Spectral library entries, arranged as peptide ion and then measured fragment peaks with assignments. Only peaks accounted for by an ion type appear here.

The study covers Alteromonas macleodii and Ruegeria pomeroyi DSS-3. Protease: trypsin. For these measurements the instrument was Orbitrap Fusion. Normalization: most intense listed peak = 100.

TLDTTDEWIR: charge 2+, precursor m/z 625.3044
158.09=1 <y1-NH3>
159.09=2 <immonium W>
175.12=15 <y1>
187.14=100 <a2>
189.09=2 <int. DT-CO>
197.13=2 <b2-H2O>
199.07=2 <int. DT-H2O>
201.12=4 <int. LD-CO>
215.14=20 <b2>
217.08=7 <int. DT>
229.12=4 <int. LD>
271.18=3 <y2-NH3>
288.20=6 <y2>
300.12=3 <int. DTT-H2O>
312.15=2 <b3-H2O>
318.13=2 <int. DTT>
330.17=7 <b3>
431.21=2 <b4>
457.25=2 <y3-NH3>
474.28=8 <y3>
509.24=1 <y8-H2O^2>
603.32=16 <y4>
718.35=9 <y5>
819.39=12 <y6>
902.44=1 <y7-H2O>
920.45=21 <y7>
1017.46=8 <y8-H2O>
1035.47=62 <y8>
Match confidence: confident, 99%